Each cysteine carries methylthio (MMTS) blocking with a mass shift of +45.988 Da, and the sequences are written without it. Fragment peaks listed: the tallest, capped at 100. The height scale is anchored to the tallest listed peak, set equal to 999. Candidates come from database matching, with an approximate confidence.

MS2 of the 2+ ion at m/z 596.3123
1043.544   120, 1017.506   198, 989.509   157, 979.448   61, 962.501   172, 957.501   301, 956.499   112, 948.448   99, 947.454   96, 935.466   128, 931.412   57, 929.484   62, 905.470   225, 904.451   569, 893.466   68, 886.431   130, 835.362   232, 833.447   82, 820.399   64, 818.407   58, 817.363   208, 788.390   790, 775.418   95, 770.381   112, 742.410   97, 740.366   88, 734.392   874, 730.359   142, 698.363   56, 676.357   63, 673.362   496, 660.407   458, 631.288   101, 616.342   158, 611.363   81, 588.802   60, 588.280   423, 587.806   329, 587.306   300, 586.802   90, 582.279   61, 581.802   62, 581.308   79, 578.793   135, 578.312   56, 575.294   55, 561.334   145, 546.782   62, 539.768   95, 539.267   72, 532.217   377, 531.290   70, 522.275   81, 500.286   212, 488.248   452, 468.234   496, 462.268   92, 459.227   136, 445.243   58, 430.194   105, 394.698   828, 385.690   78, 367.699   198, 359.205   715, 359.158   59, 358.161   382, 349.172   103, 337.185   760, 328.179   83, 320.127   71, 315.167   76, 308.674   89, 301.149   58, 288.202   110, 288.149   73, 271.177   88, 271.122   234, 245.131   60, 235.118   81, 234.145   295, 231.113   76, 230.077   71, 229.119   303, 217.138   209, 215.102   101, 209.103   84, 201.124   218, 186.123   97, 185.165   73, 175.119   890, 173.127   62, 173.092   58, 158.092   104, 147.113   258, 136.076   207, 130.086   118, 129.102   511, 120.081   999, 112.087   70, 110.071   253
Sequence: MREDVVSSIR
Confidence: high
Molecular formula: C48H86N16O17S | Theoretical neutral mass: 1190.6078 Da | Mass error: +1.9 ppm | Bond coverage: 6 of 9 | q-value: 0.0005 | Organism: Rattus norvegicus | Precursor neutral mass: 1190.610 Da | Order not shown by the fragments: M1-R2, E3-D4
Assignments:
175.119 y(1)
288.202 y(2)
462.268 y(4)
561.334 y(5)
660.407 y(6)
288.149 b(2)
532.217 b(4)
631.288 b(5)
730.359 b(6)
1017.506 b(9)
158.092 y(1)-NH3
271.177 y(2)-NH3
445.243 y(4)-NH3
1043.544 y(9)-NH3
522.275 y(9)-NH3^2
271.122 b(2)-NH3
989.509 a(9)
587.306 precursor-H2O^2
112.087 Imm-R-NH3
587.806 precursor-H2O^2+i

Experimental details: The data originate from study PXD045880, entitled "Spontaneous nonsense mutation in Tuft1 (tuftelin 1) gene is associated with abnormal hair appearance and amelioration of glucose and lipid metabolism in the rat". Organism(s): Rattus norvegicus. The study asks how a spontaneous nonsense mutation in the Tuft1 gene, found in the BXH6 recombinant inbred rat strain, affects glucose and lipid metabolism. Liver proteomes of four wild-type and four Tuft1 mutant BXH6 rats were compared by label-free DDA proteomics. Experimental condition: strain: BXH6 recombinant inbred; material: liver; genotype: wild type. Enzymatic digestion was performed using trypsin. These are HCD spectra acquired on Orbitrap Exploris 480.